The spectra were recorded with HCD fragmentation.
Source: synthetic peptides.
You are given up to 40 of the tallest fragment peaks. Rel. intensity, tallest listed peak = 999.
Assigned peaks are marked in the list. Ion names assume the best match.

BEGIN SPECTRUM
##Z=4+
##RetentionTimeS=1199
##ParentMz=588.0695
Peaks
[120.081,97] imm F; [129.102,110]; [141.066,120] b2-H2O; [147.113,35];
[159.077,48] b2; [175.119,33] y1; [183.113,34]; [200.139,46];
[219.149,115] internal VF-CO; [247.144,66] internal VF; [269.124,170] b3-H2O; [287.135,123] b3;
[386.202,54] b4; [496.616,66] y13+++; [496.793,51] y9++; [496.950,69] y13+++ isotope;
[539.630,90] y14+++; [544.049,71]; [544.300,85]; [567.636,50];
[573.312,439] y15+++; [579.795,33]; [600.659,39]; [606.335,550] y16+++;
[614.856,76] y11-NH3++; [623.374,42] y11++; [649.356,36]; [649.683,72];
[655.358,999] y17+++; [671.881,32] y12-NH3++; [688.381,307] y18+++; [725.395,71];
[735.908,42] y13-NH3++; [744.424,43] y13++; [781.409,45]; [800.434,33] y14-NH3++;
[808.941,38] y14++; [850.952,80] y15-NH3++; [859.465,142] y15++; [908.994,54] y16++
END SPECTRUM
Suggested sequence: GTQVFVTEQNPRPPKNRPAGR
Certainty: secure
Share of listed intensity explained: 85%